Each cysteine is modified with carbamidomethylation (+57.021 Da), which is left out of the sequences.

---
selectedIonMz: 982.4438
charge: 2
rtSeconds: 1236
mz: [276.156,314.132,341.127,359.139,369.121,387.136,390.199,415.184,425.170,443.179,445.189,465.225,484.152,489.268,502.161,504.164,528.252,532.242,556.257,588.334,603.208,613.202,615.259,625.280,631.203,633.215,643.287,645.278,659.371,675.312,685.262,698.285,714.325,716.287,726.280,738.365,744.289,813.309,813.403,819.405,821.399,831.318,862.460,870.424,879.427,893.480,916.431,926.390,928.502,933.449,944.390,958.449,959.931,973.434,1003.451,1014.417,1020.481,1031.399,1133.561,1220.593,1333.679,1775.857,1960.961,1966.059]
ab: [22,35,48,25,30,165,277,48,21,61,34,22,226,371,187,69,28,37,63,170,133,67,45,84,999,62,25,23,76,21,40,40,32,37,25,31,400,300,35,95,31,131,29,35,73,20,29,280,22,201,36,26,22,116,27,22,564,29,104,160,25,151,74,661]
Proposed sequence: (fo)-CPTDELSLSNCAVVNEK
P(correct): 0.90
Formula: C79H130N22O32S2
Calculated monoisotopic mass: 1962.8663 Da
Explained intensity: 74%
Bond coverage: 14 of 16
Taxon: Mus musculus
Neutral mass: 1962.873 Da
Residues whose order the peaks leave open: P2-T3, E16-K17
Fragment matches: y2 at 276.16, a3 at 359.14, b3-H2O at 369.12, b3 at 387.14, y3 at 390.20, internal-PTDE at 443.18, internal-NCAV at 445.19, b4-H2O at 484.15, y4 at 489.27, b4 at 502.16, y5 at 588.33, a5 at 603.21, b5 at 631.20, y6 at 659.37, b6-H2O at 726.28, b6 at 744.29, b7-H2O at 813.31, y7 at 819.41, b7 at 831.32, y16-H2O²⁺ at 879.43, b8-H2O at 926.39, y8 at 933.45, p-H2O²⁺ at 973.43, y9-NH3 at 1003.45, y9 at 1020.48, y10 at 1133.56, y11 at 1220.59, y12 at 1333.68, y16 at 1775.86

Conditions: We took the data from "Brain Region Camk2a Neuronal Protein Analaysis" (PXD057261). In terms of species, the sample is from Mus musculus. Experimental condition: extract: BONCAT-labelled protein enrichment (DBCO beads). Proteins were cut into peptides with trypsin. Instrument used: timsTOF Pro.